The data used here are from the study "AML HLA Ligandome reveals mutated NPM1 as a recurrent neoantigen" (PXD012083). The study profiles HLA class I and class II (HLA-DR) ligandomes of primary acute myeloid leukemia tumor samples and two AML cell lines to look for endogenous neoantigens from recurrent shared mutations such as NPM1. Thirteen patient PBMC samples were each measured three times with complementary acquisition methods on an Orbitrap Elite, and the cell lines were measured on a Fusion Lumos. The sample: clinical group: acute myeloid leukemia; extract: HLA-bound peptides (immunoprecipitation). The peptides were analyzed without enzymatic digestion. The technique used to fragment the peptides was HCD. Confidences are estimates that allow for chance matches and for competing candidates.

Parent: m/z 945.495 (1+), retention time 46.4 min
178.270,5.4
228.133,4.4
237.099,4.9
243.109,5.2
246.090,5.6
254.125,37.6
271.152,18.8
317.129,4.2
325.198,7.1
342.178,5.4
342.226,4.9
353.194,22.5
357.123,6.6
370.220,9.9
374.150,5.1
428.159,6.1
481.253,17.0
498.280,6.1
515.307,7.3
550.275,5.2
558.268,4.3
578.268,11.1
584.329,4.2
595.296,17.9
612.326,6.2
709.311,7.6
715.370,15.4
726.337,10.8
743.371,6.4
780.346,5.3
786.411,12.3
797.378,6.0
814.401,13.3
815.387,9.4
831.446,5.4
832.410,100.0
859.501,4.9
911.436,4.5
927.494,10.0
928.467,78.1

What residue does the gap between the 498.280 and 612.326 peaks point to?
The residue matching the gap of 114.046 is asparagine (N), residue mass 114.043.

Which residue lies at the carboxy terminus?
The residue is leucine or isoleucine (L/I).

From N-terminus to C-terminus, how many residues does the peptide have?
A total of 8 residues.

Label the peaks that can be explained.
y7	831.446
b2	271.152
b3	370.220
b4	498.280
b5	612.326
b6	743.371
b7	814.401
b4-NH3	481.253
b5-NH3	595.296
b6-NH3	726.337
b7-NH3	797.378
a3	342.226
a5	584.329
a6	715.370
a7	786.411
parent-H2O	927.494
parent-NH3	928.467
internal VQ	228.133
internal QN	243.109
internal NM	246.090
internal NMA	317.129
internal VQN	342.178
internal QNM	374.150

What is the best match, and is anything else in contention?
NRVQNMAL (confidence 99%)

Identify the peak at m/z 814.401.
m/z 814.401 represents b7, namely the first 7 residues (NRVQNMA), charge 1+.